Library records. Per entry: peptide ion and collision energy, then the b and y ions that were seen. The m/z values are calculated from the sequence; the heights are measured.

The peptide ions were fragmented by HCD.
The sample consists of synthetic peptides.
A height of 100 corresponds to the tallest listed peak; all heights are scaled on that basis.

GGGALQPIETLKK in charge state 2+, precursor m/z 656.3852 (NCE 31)
x: 147.113 | rel: 21 | annotation: y1
x: 172.072 | rel: 7 | annotation: b3
x: 243.109 | rel: 34 | annotation: b4
x: 275.208 | rel: 7 | annotation: y2
x: 356.193 | rel: 22 | annotation: b5
x: 484.251 | rel: 11 | annotation: b6
x: 489.340 | rel: 6 | annotation: y4
x: 618.382 | rel: 6 | annotation: y5
x: 828.519 | rel: 100 | annotation: y7
x: 956.578 | rel: 19 | annotation: y8
x: 1069.662 | rel: 13 | annotation: y9

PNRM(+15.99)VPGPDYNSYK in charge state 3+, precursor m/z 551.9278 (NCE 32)
x: 147.113 | rel: 79 | annotation: y1
x: 184.606 | rel: 5 | annotation: b3^2
x: 199.108 | rel: 29 | annotation: y3^2
x: 212.103 | rel: 22 | annotation: b2
x: 256.129 | rel: 11 | annotation: y4^2
x: 258.123 | rel: 37 | annotation: b4^2
x: 307.658 | rel: 92 | annotation: b5^2
x: 310.176 | rel: 24 | annotation: y2
x: 356.184 | rel: 22 | annotation: b6^2
x: 368.204 | rel: 10 | annotation: b3
x: 384.695 | rel: 20 | annotation: b7^2
x: 397.208 | rel: 11 | annotation: y3
x: 443.701 | rel: 62 | annotation: y7^2
x: 472.211 | rel: 9 | annotation: y8^2
x: 490.735 | rel: 14 | annotation: b9^2
x: 511.251 | rel: 26 | annotation: y4
x: 515.240 | rel: 30 | annotation: b4
x: 520.738 | rel: 100 | annotation: y9^2
x: 572.266 | rel: 19 | annotation: b10^2
x: 614.308 | rel: 82 | annotation: b5
x: 629.288 | rel: 24 | annotation: b11^2
x: 674.314 | rel: 52 | annotation: y5
x: 721.840 | rel: 13 | annotation: y12^2
x: 768.382 | rel: 40 | annotation: b7
x: 778.862 | rel: 30 | annotation: y13^2
x: 789.341 | rel: 24 | annotation: y6
x: 886.394 | rel: 52 | annotation: y7
x: 943.416 | rel: 50 | annotation: y8
x: 1040.468 | rel: 58 | annotation: y9

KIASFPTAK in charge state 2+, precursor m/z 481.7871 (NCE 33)
x: 147.113 | rel: 16 | annotation: y1
x: 218.150 | rel: 19 | annotation: y2
x: 242.186 | rel: 8 | annotation: b2
x: 313.223 | rel: 3 | annotation: b3
x: 319.198 | rel: 6 | annotation: y3
x: 322.692 | rel: 1 | annotation: b6^2
x: 400.255 | rel: 1 | annotation: b4
x: 408.734 | rel: 1 | annotation: b8^2
x: 416.250 | rel: 97 | annotation: y4
x: 547.324 | rel: 9 | annotation: b5
x: 563.319 | rel: 16 | annotation: y5
x: 644.377 | rel: 1 | annotation: b6
x: 650.351 | rel: 21 | annotation: y6
x: 721.388 | rel: 100 | annotation: y7
x: 745.424 | rel: 2 | annotation: b7
x: 816.461 | rel: 5 | annotation: b8
x: 834.472 | rel: 36 | annotation: y8